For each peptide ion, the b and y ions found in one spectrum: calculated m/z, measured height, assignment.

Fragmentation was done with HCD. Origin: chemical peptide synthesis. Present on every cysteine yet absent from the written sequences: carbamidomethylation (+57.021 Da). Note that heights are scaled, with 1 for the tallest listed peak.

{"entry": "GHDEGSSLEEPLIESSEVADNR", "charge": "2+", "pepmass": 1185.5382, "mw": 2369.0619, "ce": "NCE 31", "peakList": [[175.119,0.10,"y1"],[195.088,0.52,"b2"],[289.162,0.82,"y2"],[310.115,0.33,"b3"],[404.189,0.09,"y3"],[439.157,0.24,"b4"],[475.226,0.18,"y4"],[496.179,0.14,"b5"],[574.294,0.15,"y5"],[583.211,0.20,"b6"],[670.243,0.15,"b7"],[703.337,0.06,"y6"],[783.327,0.19,"b8"],[790.369,0.11,"y7"],[877.401,0.35,"y8"],[912.369,0.32,"b9"],[1006.444,0.47,"y9"],[1041.412,0.55,"b10"],[1119.528,0.18,"y10"],[1138.465,0.02,"b11"],[1157.027,0.04,"y21^2+"],[1232.612,0.06,"y11"],[1251.549,0.09,"b12"],[1329.664,1.00,"y12"],[1364.633,0.12,"b13"],[1458.707,0.31,"y13"],[1493.675,0.05,"b14"],[1587.750,0.23,"y14"],[1700.834,0.08,"y15"],[1787.866,0.09,"y16"],[1874.898,0.04,"y17"],[1895.850,0.02,"b18"],[1931.919,0.06,"y18"]]}

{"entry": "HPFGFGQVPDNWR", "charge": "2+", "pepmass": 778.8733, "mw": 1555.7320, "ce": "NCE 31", "peakList": [[175.119,0.13,"y1"],[235.119,1.00,"b2"],[361.198,0.08,"y2"],[382.187,0.03,"b3"],[475.241,0.41,"y3"],[586.277,0.02,"b5"],[590.268,0.01,"y4"],[687.321,0.38,"y5"],[710.344,0.12,"y12^2+"],[786.389,0.10,"y6"],[870.426,0.04,"b8"],[914.448,0.05,"y7"],[971.469,0.18,"y8"],[1118.538,0.08,"y9"],[1175.559,0.58,"y10"],[1322.628,0.44,"y11"],[1419.680,0.20,"y12"]]}

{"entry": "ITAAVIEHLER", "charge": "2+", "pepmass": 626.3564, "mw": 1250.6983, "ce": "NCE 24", "peakList": [[175.119,0.15,"y1"],[215.139,0.31,"b2"],[286.176,0.08,"b3"],[304.162,0.12,"y2"],[357.213,0.43,"b4"],[398.719,0.03,"y6^2+"],[417.246,0.11,"y3"],[418.237,0.02,"b8^2+"],[448.253,0.09,"y7^2+"],[456.282,0.42,"b5"],[483.772,0.25,"y8^2+"],[519.291,0.96,"y9^2+"],[554.305,0.36,"y4"],[569.366,0.12,"b6"],[569.814,0.75,"y10^2+"],[683.347,0.55,"y5"],[698.408,0.06,"b7"],[796.431,1.00,"y6"],[835.467,0.05,"b8"],[895.500,0.48,"y7"],[948.551,0.06,"b9"],[966.537,0.22,"y8"],[1037.574,0.44,"y9"],[1077.594,0.08,"b10"],[1138.621,0.08,"y10"]]}

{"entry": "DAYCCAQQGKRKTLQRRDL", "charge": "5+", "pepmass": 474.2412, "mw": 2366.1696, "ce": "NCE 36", "peakList": [[132.102,0.06,"y1"],[187.071,0.34,"b2"],[247.129,0.01,"y2"],[280.169,0.01,"y4^2+"],[344.198,0.01,"y5^2+"],[350.135,0.06,"b3"],[395.911,0.01,"y9^3+"],[400.741,0.01,"y6^2+"],[438.609,0.02,"y10^3+"],[451.264,0.05,"y7^2+"],[457.616,0.23,"y11^3+"],[500.302,0.42,"y12^3+"],[510.165,0.02,"b4"],[515.312,0.02,"y8^2+"],[542.989,0.51,"y13^3+"],[566.668,0.76,"y14^3+"],[620.011,1.00,"y15^3+"],[670.196,0.01,"b5"],[673.355,0.57,"y16^3+"],[685.921,0.01,"y11^2+"],[749.950,0.01,"y12^2+"],[849.498,0.01,"y14^2+"]]}

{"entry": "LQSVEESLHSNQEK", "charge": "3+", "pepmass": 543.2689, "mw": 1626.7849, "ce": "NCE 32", "peakList": [[147.113,0.11,"y1"],[242.150,0.34,"b2"],[276.155,0.06,"y2"],[329.182,0.05,"b3"],[371.678,0.10,"y6^2+"],[404.214,0.02,"y3"],[428.220,0.02,"y7^2+"],[471.736,0.10,"y8^2+"],[518.257,0.10,"y4"],[536.257,0.18,"y9^2+"],[600.778,0.40,"y10^2+"],[605.289,0.38,"y5"],[650.312,0.22,"y11^2+"],[693.828,1.00,"y12^2+"],[741.347,0.01,"b13^2+"],[742.348,0.41,"y6"],[757.858,0.06,"y13^2+"],[855.432,0.12,"y7"],[942.464,0.22,"y8"],[1071.506,0.15,"y9"],[1200.549,0.21,"y10"],[1299.618,0.01,"y11"]]}

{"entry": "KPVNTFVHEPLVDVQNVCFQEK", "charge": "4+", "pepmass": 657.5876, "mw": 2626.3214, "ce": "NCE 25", "peakList": [[147.113,0.04,"y1"],[276.155,0.03,"y2"],[356.160,0.05,"y5^2+"],[404.214,0.05,"y3"],[405.694,0.03,"y6^2+"],[462.259,0.02,"b8^2+"],[492.933,0.02,"b13^3+"],[525.956,0.03,"b14^3+"],[526.780,0.05,"b9^2+"],[551.282,0.12,"y4"],[575.306,0.05,"b10^2+"],[576.279,0.03,"y9^2+"],[606.656,0.09,"b16^3+"],[631.848,0.23,"b11^2+"],[639.679,0.06,"b17^3+"],[681.382,0.19,"b12^2+"],[687.382,0.01,"b6"],[711.313,0.52,"y5"],[738.896,1.00,"b13^2+"],[788.430,0.40,"b14^2+"],[801.398,0.02,"y20^3+"],[810.381,0.15,"y6"],[852.459,0.23,"b15^2+"],[909.481,0.23,"b16^2+"],[924.424,0.29,"y7"],[959.015,0.03,"b17^2+"]]}

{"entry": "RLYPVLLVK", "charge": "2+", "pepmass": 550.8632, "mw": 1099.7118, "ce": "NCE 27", "peakList": [[147.113,0.60,"y1"],[246.181,0.53,"y2"],[265.658,0.02,"b4^2+"],[270.192,0.01,"b2"],[315.192,0.03,"b5^2+"],[359.265,0.18,"y3"],[371.734,0.26,"b6^2+"],[428.276,0.23,"b7^2+"],[433.256,0.05,"b3"],[472.349,0.06,"y4"],[477.810,0.06,"b8^2+"],[629.377,0.30,"b5"],[668.471,0.04,"y6"],[742.461,0.85,"b6"],[831.534,0.02,"y7"],[855.545,1.00,"b7"],[954.614,0.63,"b8"]]}

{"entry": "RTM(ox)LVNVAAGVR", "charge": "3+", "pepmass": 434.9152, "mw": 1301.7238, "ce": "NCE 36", "peakList": [[175.119,0.44,"y1"],[201.627,0.01,"y4^2+"],[203.099,0.20,"b3^2+"],[258.156,0.08,"b2"],[259.641,0.02,"b4^2+"],[274.187,0.04,"y2"],[309.176,0.02,"b5^2+"],[331.209,0.31,"y3"],[402.246,0.90,"y4"],[405.191,0.73,"b3"],[415.731,0.02,"b7^2+"],[473.283,1.00,"y5"],[518.276,0.91,"b4"],[572.352,0.21,"y6"],[617.344,0.27,"b5"],[686.394,0.45,"y7"],[731.387,0.55,"b6"],[830.455,0.06,"b7"]]}

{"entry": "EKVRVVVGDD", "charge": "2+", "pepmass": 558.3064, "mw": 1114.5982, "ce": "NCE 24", "peakList": [[134.045,0.34,"y1"],[249.072,0.41,"y2"],[258.145,0.04,"b2"],[306.093,0.64,"y3"],[356.229,0.05,"b6^2+"],[357.213,0.09,"b3"],[405.162,0.66,"y4"],[405.763,0.41,"b7^2+"],[434.274,0.10,"b8^2+"],[491.788,1.00,"b9^2+"],[493.785,0.20,"y9^2+"],[504.230,0.08,"y5"],[513.314,0.07,"b4"],[603.298,0.03,"y6"],[612.383,0.08,"b5"],[711.451,0.47,"b6"],[759.400,0.14,"y7"],[810.520,0.53,"b7"],[858.468,0.32,"y8"],[867.541,0.16,"b8"],[982.568,0.07,"b9"]]}

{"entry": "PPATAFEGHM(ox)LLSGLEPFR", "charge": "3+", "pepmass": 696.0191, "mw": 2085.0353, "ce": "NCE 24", "peakList": [[175.119,0.06,"y1"],[195.113,0.02,"b2"],[419.240,0.29,"y3"],[454.717,0.42,"b9^2+"],[528.234,1.00,"b10^2+"],[548.283,0.18,"y4"],[584.776,0.94,"b11^2+"],[589.816,0.10,"y10^2+"],[641.318,0.84,"b12^2+"],[658.345,0.13,"y11^2+"],[661.367,0.11,"y5"],[684.834,0.29,"b13^2+"],[686.856,0.27,"y12^2+"],[713.345,0.12,"b14^2+"],[714.346,0.15,"b7"],[718.388,0.40,"y6"],[769.887,0.10,"b15^2+"],[771.367,0.09,"b8"],[805.420,0.98,"y7"],[824.911,0.04,"y14^2+"],[834.409,0.19,"b16^2+"],[908.426,0.13,"b9"],[910.954,0.07,"y16^2+"],[918.504,0.41,"y8"],[946.472,0.12,"y17^2+"],[994.999,0.24,"y18^2+"],[1031.588,0.28,"y9"],[1178.624,0.09,"y10"]]}

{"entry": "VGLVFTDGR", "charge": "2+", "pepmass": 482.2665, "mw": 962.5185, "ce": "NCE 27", "peakList": [[157.097,0.07,"b2"],[175.119,0.01,"y1"],[232.140,0.12,"y2"],[270.181,0.44,"b3"],[298.145,0.01,"y5^2+"],[347.167,0.04,"y3"],[347.680,0.02,"y6^2+"],[369.250,0.07,"b4"],[404.222,0.02,"y7^2+"],[432.732,0.01,"y8^2+"],[448.215,0.20,"y4"],[516.318,0.01,"b5"],[595.283,1.00,"y5"],[694.352,0.50,"y6"],[732.393,0.01,"b7"],[789.414,0.01,"b8"],[807.436,0.08,"y7"],[864.457,0.24,"y8"]]}

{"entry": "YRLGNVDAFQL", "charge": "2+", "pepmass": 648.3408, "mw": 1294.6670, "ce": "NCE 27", "peakList": [[132.102,0.36,"y1"],[260.160,0.25,"y2"],[320.172,0.08,"b2"],[407.229,0.09,"y3"],[445.230,0.12,"b8^2+"],[518.764,0.10,"b9^2+"],[604.320,0.18,"b5"],[703.389,0.27,"b6"],[818.416,0.32,"b7"],[889.453,1.00,"b8"],[1036.521,0.85,"b9"],[1164.580,0.11,"b10"]]}

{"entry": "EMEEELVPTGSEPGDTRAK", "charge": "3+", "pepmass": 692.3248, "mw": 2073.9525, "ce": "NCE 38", "peakList": [[147.113,0.07,"y1"],[261.090,0.11,"b2"],[372.704,0.23,"y7^2+"],[374.251,0.02,"y3"],[390.133,0.08,"b3"],[475.299,0.84,"y4"],[509.252,0.03,"y10^2+"],[519.176,0.03,"b4"],[559.775,0.03,"y11^2+"],[590.326,0.05,"y5"],[608.302,0.34,"y12^2+"],[647.347,0.12,"y6"],[648.218,0.05,"b5"],[657.836,0.06,"y13^2+"],[744.400,1.00,"y7"],[761.302,0.02,"b6"],[873.442,0.08,"y8"],[960.474,0.09,"y9"],[1017.496,0.24,"y10"],[1118.544,0.21,"y11"],[1215.596,0.39,"y12"]]}